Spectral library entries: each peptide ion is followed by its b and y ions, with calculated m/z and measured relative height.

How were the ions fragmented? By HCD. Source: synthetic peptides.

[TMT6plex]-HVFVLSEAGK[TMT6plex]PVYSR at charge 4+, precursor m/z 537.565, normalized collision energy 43
{367.229, 999} [b1] {466.298, 949} [b2] {613.366, 619} [b3] {661.867, 430} [y10++] {175.119, 300} [y1]
{553.830, 290} [y8++] {621.336, 230} [y5] {712.434, 210} [b4] {307.187, 200} [b3++] {718.409, 190} [y11++]
{518.311, 160} [y7++] {618.351, 140} [y9++] {233.652, 90} [b2++] {356.721, 60} [b4++] {425.214, 60} [y3]
{262.151, 50} [y2] {524.283, 40} [y4] {767.943, 40} [y12++] {184.118, 30} [b1++] {489.800, 30} [y6++]
{311.171, 20} [y5++] {561.321, 20} [y13+++] {1035.615, 20} [y7]

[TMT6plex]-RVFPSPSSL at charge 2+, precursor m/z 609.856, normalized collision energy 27
{544.309, 999} [b8++] {403.219, 629} [y4] {500.793, 549} [b7++] {816.493, 320} [b5] {632.408, 310} [b3]
{219.134, 280} [y2] {587.304, 210} [y6] {408.750, 180} [b5++] {1000.578, 120} [b7] {734.372, 90} [y7]
{132.102, 80} [y1] {386.271, 80} [b1] {457.276, 60} [b6++] {365.234, 50} [b4++] {485.340, 50} [b2]
{490.251, 50} [y5] {729.461, 40} [b4] {306.166, 30} [y3]

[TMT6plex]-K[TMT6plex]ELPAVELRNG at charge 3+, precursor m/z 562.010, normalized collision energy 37
{358.739, 999} [b2++] {499.326, 450} [b5++] {415.281, 411} [b3++] {459.267, 392} [y4] {855.468, 372} [y8]
{613.381, 294} [b7++] {548.860, 215} [b6++] {294.218, 98} [b1++] {758.416, 98} [y7] {463.807, 78} [b4++]
{687.378, 78} [y6] {716.471, 78} [b2] {588.310, 59} [y5] {669.924, 59} [b8++] {968.552, 59} [y9]
{190.082, 39} [y2] {346.183, 39} [y3] {587.428, 39} [b1] {829.555, 39} [b3] {428.238, 20} [y8++]
{1097.595, 20} [y10]

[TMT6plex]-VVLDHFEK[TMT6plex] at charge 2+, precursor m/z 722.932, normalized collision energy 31
{789.446, 999} [y4] {656.418, 939} [b4] {329.239, 509} [b1] {1116.625, 440} [y7] {376.276, 390} [y1]
{428.307, 380} [b2] {1017.557, 310} [y6] {652.387, 300} [y3] {904.473, 300} [y5] {541.391, 250} [b3]
{505.318, 240} [y2] {793.477, 190} [b5] {1069.588, 190} [b7] {558.816, 140} [y7++] {940.545, 130} [b6]

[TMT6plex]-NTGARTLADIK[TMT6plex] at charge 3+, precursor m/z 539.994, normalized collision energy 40
{565.312, 999} [b9++] {489.360, 819} [y2] {376.276, 709} [y1] {675.424, 360} [y4] {604.387, 330} [y3]
{502.282, 200} [b3] {573.319, 190} [b4] {344.213, 150} [b1] {365.214, 130} [b5++] {1129.616, 130} [b9]
{788.508, 120} [y5] {889.556, 110} [y6] {587.361, 90} [y9++] {637.885, 80} [y10++] {507.798, 70} [b8++]
{415.738, 60} [b6++] {445.261, 50} [b2] {472.280, 50} [b7++] {621.854, 50} [b10++] {523.332, 40} [y7++]
{729.421, 20} [b5] {830.468, 20} [b6] {1242.700, 20} [b10] {245.184, 10} [y2++]

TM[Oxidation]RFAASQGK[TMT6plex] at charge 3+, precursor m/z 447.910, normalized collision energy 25
{433.297, 999} [y2] {694.334, 310} [b6] {561.356, 160} [y3] {781.366, 160} [b7] {623.297, 150} [b5]
{376.276, 140} [y1] {347.671, 120} [b6++] {312.152, 80} [b5++] {391.187, 80} [b7++] {648.388, 80} [y4]
{281.182, 60} [y3++] {547.319, 60} [y8++] {324.698, 50} [y4++] {455.216, 40} [b8++] {217.152, 30} [y2++]
{405.191, 30} [b3] {620.837, 20} [y9++] {249.090, 10} [b2] {276.634, 10} [b4++] {552.260, 10} [b4]
{719.425, 10} [y5]

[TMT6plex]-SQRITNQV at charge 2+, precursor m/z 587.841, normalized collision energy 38
{529.301, 999} [b7++] {465.272, 599} [b6++] {317.202, 400} [b1] {445.261, 400} [b2] {246.145, 200} [y2]
{408.250, 200} [b5++] {929.537, 200} [b6]

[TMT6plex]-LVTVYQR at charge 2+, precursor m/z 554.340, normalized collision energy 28
{175.119, 999} [y1] {642.439, 949} [b4] {343.254, 779} [b1] {765.425, 539} [y6] {805.502, 500} [b5]
{543.370, 420} [b3] {442.323, 360} [b2] {666.357, 360} [y5] {933.561, 290} [b6] {303.178, 90} [y2]
{565.309, 80} [y4] {466.241, 70} [y3]

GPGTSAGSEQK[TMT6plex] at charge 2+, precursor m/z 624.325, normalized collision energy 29
{777.430, 999} [y5] {848.468, 589} [y6] {935.500, 549} [y7] {504.334, 320} [y2] {313.151, 300} [b4]
{633.377, 300} [y3] {720.409, 280} [y4] {376.276, 250} [y1] {595.814, 220} [y10++] {471.220, 210} [b6]
{518.777, 200} [y8++] {400.183, 150} [b5] {155.081, 130} [b2]

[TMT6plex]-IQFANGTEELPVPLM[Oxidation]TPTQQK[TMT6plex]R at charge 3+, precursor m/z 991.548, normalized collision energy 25
{722.911, 999} [y10++] {820.971, 590} [y12++] {1332.700, 545} [b10] {1528.821, 409} [b12] {1219.616, 363} [b9]
{1444.814, 363} [y10] {877.513, 227} [y13++] {343.254, 182} [b1] {1315.694, 182} [y21++] {689.418, 136} [b4]
{961.530, 136} [b7] {1142.612, 136} [y18++] {1178.131, 136} [y19++] {1640.936, 136} [y12] {471.313, 91} [b2]
{493.801, 91} [y6++] {618.381, 91} [b3] {803.461, 91} [b5] {942.035, 91} [y14++] {1085.591, 91} [y17++]
{1087.642, 91} [y7] {1090.573, 91} [b8] {1251.665, 91} [y20++] {1399.762, 91} [b21++] {860.483, 45} [b6]

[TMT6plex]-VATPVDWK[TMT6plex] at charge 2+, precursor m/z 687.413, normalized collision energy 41
{562.355, 999} [y2] {400.276, 589} [b2] {329.239, 529} [b1] {501.323, 480} [b3] {873.503, 450} [y5]
{812.472, 330} [b6] {376.276, 320} [y1] {677.382, 210} [y3] {1045.588, 120} [y7] {974.551, 90} [y6]
{697.445, 70} [b5] {776.450, 50} [y4] {998.551, 30} [b7]

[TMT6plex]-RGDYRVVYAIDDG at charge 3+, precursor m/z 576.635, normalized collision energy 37
{655.364, 999} [b9++] {619.846, 569} [b8++] {769.420, 310} [b11++] {558.320, 250} [b3] {191.066, 180} [y2]
{279.664, 160} [b3++] {538.314, 150} [b7++] {711.906, 130} [b10++] {439.246, 100} [b5++] {386.271, 60} [b1]
{826.933, 50} [b12++] {306.093, 40} [y3]

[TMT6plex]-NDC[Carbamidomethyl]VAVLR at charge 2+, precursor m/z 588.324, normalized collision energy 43
{175.119, 999} [y1] {789.376, 809} [b5] {619.271, 659} [b3] {718.339, 470} [b4] {717.408, 460} [y6]
{459.240, 430} [b2] {888.445, 200} [b6] {344.213, 150} [b1] {288.203, 120} [y2] {458.309, 90} [y4]
{832.435, 80} [y7] {557.377, 70} [y5]